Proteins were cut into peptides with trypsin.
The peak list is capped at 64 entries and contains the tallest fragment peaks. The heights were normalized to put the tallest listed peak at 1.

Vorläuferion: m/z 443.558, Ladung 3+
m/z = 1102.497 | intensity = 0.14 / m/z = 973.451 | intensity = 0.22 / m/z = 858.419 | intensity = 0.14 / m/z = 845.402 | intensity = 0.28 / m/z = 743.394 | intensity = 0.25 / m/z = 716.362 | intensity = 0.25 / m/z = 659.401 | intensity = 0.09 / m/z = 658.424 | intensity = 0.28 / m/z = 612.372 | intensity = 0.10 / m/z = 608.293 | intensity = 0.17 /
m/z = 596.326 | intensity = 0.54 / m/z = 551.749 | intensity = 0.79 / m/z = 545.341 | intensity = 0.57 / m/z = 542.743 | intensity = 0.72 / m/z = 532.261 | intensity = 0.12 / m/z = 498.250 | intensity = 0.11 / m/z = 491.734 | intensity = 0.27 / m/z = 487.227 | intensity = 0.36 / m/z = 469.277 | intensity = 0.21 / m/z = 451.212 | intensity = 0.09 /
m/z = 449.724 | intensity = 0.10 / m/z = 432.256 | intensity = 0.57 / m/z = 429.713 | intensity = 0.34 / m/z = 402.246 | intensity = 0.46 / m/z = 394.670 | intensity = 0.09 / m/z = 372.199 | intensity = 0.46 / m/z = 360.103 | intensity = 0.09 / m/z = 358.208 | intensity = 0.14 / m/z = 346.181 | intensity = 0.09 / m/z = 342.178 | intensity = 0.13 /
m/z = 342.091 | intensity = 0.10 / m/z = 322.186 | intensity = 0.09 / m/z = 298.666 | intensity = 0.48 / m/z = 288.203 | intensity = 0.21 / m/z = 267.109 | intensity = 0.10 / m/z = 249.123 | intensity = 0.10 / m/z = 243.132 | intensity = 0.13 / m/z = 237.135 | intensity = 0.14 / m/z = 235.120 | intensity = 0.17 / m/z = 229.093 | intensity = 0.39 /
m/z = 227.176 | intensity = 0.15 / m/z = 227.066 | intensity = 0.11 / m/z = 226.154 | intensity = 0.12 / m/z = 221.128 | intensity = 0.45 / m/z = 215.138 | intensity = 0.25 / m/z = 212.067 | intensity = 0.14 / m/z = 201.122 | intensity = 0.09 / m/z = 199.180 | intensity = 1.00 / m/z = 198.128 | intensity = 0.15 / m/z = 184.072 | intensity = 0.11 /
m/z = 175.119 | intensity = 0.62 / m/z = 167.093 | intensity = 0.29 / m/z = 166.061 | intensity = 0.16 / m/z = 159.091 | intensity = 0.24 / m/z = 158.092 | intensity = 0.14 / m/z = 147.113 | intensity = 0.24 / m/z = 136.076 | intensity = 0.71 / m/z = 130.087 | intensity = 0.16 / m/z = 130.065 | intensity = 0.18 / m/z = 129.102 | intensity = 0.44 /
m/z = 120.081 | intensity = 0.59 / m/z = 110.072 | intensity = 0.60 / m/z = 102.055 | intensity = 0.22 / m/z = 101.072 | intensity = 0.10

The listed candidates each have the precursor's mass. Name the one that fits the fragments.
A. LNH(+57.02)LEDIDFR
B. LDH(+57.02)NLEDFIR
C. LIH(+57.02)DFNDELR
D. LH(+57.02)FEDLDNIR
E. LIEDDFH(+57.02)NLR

E = LIEDDFH(+57.02)NLR.

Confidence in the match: highly likely
Matched peaks: imm. E (102.06); imm. H (110.07); imm. F (120.08); y1-17 (158.09); y1 (175.12); a2 (199.18); IE-28 internal (215.14); b2 (227.18); IE internal (243.13); y2 (288.20); y4^2+ (298.67); EDD-18 internal (342.09); EDD internal (360.10); y5^2+ (372.20); y3 (402.25); y6^2+ (429.71); y7^2+ (487.23); y8-18^2+ (542.74); y8^2+ (551.75); y4 (596.33); y9^2+ (608.29); y5 (743.39); y6 (858.42); y7 (973.45); y8 (1102.50)